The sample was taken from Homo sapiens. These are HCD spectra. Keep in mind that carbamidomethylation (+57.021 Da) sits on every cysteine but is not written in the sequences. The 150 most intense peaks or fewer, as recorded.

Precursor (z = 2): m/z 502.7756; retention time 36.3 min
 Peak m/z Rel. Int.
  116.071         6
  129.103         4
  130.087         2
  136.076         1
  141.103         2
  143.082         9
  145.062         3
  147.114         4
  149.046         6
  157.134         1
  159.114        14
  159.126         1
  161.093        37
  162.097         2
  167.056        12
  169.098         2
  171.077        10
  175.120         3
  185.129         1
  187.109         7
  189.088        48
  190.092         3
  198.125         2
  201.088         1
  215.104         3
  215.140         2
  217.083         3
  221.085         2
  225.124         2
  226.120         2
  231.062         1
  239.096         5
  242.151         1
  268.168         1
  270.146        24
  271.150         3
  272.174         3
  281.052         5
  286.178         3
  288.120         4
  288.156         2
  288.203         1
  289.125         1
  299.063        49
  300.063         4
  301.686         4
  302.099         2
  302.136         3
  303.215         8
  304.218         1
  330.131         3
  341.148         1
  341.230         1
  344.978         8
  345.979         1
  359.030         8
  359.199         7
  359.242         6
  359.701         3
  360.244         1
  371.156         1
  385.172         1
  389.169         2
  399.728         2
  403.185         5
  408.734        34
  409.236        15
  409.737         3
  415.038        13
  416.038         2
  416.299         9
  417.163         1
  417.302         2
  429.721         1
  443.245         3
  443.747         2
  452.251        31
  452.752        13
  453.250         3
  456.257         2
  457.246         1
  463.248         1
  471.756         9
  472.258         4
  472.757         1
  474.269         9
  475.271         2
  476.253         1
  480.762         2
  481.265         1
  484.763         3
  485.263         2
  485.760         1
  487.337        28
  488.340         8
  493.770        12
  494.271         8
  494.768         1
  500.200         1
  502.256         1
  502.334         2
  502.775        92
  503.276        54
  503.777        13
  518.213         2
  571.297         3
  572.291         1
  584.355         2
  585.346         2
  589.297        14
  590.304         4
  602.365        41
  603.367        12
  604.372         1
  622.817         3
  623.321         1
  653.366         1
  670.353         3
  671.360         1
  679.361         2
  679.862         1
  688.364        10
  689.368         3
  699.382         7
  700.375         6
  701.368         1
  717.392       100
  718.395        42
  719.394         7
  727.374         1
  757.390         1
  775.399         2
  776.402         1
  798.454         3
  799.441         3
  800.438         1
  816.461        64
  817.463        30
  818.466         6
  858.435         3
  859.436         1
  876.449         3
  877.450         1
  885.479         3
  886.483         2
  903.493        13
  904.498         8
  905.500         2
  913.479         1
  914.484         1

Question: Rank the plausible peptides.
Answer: TSVDDAIRK (prob. 99%)

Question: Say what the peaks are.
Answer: 147.114 is y1, 303.215 is y2, 416.299 is y3, 487.337 is y4, 602.365 is y5, 301.686 is y5++, 717.392 is y6, 359.199 is y6++, 816.461 is y7, 408.734 is y7++, 903.493 is y8, 452.251 is y8++, 189.088 is b2, 288.156 is b3, 403.185 is b4, 518.213 is b5, 858.435 is b8, 429.721 is b8++, 129.103 is y1-H2O, 130.087 is y1-NH3, 584.355 is y5-H2O, 699.382 is y6-H2O, 798.454 is y7-H2O, 799.441 is y7-NH3, 399.728 is y7-H2O++, 885.479 is y8-H2O, 443.245 is y8-H2O++, 171.077 is b2-H2O, 270.146 is b3-H2O, 385.172 is b4-H2O, 500.200 is b5-H2O, 161.093 is a2, 493.770 is precursor-H2O++, 502.775 is precursor++, 157.134 is int(AI-CO), 159.114 is int(SV-CO), 169.098 is int(SV-H2O), 185.129 is int(AI), 187.109 is int(SV), 215.104 is int(VD), 231.062 is int(DD), 302.099 is int(DDA), 302.136 is int(SVD), 330.131 is int(VDD), 341.230 is int(AIR), 417.163 is int(SVDD), 456.257 is int(DAIR), 162.097 is a2 isotope, 190.092 is b2 isotope, 271.150 is b3-H2O isotope, 304.218 is y2 isotope, 359.701 is y6++ isotope, 409.236 is y7++ isotope, 409.737 is y7++ 2nd isotope, 417.302 is y3 isotope, 443.747 is y8-H2O++ isotope, 452.752 is y8++ isotope, 453.250 is y8++ 2nd isotope, 488.340 is y4 isotope, 494.271 is precursor-H2O++ isotope, 494.768 is precursor-H2O++ 2nd isotope, 503.276 is precursor++ isotope, 503.777 is precursor++ 2nd isotope, 603.367 is y5 isotope, 604.372 is y5 2nd isotope, 718.395 is y6 isotope, 719.394 is y6 2nd isotope, 800.438 is y7-NH3 isotope, 817.463 is y7 isotope, 818.466 is y7 2nd isotope, 859.436 is b8 isotope, 886.483 is y8-H2O isotope, 904.498 is y8 isotope, 905.500 is y8 2nd isotope

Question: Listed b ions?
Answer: b2, b3, b4, b5 and b8.

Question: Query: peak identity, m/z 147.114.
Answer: Ion y1 is the peak at m/z 147.114: the last residue (K), charge 1+.